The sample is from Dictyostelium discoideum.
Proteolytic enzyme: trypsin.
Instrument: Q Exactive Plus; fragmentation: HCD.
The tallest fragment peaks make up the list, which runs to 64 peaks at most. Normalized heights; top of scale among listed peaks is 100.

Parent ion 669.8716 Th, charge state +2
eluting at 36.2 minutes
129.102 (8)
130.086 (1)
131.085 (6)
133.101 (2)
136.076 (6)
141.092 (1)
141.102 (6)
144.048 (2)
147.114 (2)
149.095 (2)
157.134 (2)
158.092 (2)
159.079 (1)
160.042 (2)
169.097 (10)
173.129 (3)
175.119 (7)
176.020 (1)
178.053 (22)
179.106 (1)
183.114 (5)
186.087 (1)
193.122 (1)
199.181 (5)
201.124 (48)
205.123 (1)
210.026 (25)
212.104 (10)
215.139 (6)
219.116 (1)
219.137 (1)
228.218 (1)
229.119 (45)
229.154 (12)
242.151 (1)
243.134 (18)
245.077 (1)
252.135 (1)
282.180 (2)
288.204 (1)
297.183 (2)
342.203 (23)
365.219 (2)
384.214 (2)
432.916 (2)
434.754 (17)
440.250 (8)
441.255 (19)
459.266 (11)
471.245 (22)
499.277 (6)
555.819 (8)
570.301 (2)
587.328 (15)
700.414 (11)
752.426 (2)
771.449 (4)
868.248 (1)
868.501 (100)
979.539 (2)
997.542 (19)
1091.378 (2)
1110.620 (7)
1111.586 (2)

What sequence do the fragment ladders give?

With a charge of 2+, the precursor at m/z 669.8716 amounts to 1337.729 Da as a neutral molecule.

Here is the y series, read from the C-terminus and starting from water plus a proton (19.018):
y1 175.119: +156.101 = R
y2 288.204: +113.085 = L/I
y4 459.266: +171.062 = tentatively G + N, order unknown
y5 587.328: +128.062 = Q
y6 700.414: +113.086 = L/I
y7 771.449: +71.035 = A
y8 868.501: +97.052 = P
y9 997.542: +129.041 = E
y10 1110.620: +113.078 = L/I
Interval from the last y ion to the full peptide (MH+): 228.12 = tentatively D + L/I, or E + V, order unknown

b series, reading in from the N-terminus, initial value a proton (1.007):
b2 229.119: +228.112 = tentatively D + L/I, or E + V, or M + P, order unknown
b3 342.203: +113.084 = L/I
b4 471.245: +129.042 = E
b(n) 752.426: +281.181 = a gap, left open

Together the steps give <gap 228.112>LEPALQ<gap 171.062>LR, with each open stretch written as its mass. Read L as L or I.

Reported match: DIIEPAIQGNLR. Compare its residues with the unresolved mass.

- DI: calculated 228.111, observed 228.112
- GN: calculated 171.064, observed 171.062
The whole peptide comes to 1337.730 Da, against 1337.729 measured.

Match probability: 99%
Peak identities: y(1)+ (175.119) | y(2)+ (288.204) | y(4)+ (459.266) | y(5)+ (587.328) | y(6)+ (700.414) | y(7)+ (771.449) | y(8)+ (868.501) | y(8)++ (434.754) | y(9)+ (997.542) | y(9)++ (499.277) | y(10)+ (1110.620) | y(10)++ (555.819) | b(2)+ (229.119) | b(3)+ (342.203) | b(4)+ (471.245) | b(7)+ (752.426) | y(1)-NH3+ (158.092) | y(4)-H2O+ (441.255) | y(5)-NH3+ (570.301) | y(9)-H2O+ (979.539) | a(2)+ (201.124) | int. PA-CO (141.102) | int. PA (169.097) | int. QG (186.087) | int. IE-CO (215.139) | int. IQ (242.151) | int. IE (243.134) | int. PAI (282.180)